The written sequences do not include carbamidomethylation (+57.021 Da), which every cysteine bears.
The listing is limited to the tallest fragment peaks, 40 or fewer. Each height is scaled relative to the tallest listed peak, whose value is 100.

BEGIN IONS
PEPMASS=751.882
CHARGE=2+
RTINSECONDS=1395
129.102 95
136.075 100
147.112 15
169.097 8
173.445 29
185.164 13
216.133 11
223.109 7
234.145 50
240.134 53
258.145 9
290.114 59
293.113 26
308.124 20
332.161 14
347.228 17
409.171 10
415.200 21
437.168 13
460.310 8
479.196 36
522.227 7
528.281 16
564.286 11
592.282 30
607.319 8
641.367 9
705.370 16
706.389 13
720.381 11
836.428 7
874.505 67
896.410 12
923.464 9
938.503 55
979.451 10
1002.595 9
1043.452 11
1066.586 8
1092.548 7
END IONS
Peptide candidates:
  GSYEKPAYM[Oxidation]IISK (confidence 0.99)
Modified residues: oxidation on M9
Chemical formula: C68H107N15O21S
Monoisotopic mass: 1501.7487 Da
Explained intensity: 81%
Backbone bonds with an ion: 8 of 12
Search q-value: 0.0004
Protein's organism: Fusobacterium nucleatum
Neutral mass: 1501.749 Da
Residues the ladder does not order: G1-Y3, P6-Y8
Interpreted peaks: 136.075: imm. Y | 129.102: y1-H2O | 874.505: y8-CH4SO | 290.114: b3-H2O | 938.503: y8 | 240.134: int EK-H2O | 234.145: y2 | 479.196: int PAYM[Oxidation] | 592.282: int PAYM[Oxidation]I | 293.113: int YE | 308.124: b3 | 347.228: y3 | 147.112: y1 | 332.161: int PAY | 437.168: b4 | 896.410: b8 | 1043.452: b9 | 216.133: y2-H2O | 979.451: b9-CH4SO | 409.171: a4 | 1002.595: y9-CH4SO | 258.145: int EK | 460.310: y4 | 1066.586: y9 | 169.097: int PA | 522.227: b9++

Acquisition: Organism of origin: Fusobacterium nucleatum subsp. nucleatum ATCC 23726. Sample details: strain: ATCC 23726. The protease here was trypsin. Data were collected with HCD fragmentation on Orbitrap Fusion.